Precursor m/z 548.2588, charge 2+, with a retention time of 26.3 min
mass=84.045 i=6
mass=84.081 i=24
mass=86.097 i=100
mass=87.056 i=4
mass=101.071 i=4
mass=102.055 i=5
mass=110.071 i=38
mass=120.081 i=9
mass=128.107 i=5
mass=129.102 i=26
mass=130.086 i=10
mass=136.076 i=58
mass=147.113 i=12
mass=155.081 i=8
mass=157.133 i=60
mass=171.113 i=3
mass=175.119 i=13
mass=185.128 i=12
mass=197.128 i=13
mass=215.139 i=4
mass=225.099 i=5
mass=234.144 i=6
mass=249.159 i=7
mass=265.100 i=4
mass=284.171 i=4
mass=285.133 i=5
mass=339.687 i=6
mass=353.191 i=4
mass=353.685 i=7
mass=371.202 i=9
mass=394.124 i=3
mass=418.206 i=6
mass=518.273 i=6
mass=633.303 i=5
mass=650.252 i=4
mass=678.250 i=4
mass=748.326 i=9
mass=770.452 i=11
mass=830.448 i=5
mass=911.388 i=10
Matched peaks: {"147.113": "y1", "234.144": "y2", "371.202": "y3", "518.273": "y4", "633.303": "y5", "748.326": "y6", "911.388": "y7", "185.128": "b2", "129.102": "y1-H2O", "130.086": "y1-NH3", "353.191": "y3-H2O", "157.133": "a2", "225.099": "int HS", "285.133": "int FH", "394.124": "int YDD", "84.081": "immonium K-NH3", "86.097": "immonium L/I", "110.071": "immonium H", "120.081": "immonium F", "136.076": "immonium Y"}
Interpretation: ALYDDFHSK - high, 99%
Precursor error: -0.2 ppm; Share of listed intensity explained: 77%; Protein match: Ubiquitin ligase-binding protein BUL1 (BUL1, P48524); Protein positions: 771-779; Species: Saccharomyces cerevisiae; Measured neutral mass: 1094.503 Da; Order taken from the database: A1-L2

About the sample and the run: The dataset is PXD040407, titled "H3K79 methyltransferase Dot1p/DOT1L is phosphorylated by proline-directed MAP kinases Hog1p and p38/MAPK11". The sample was obtained from Saccharomyces cerevisiae. Experimental condition: material: purified Dot1p protein (gel band). Proteolytic enzyme: trypsin. The peptides were measured on Q Exactive HF.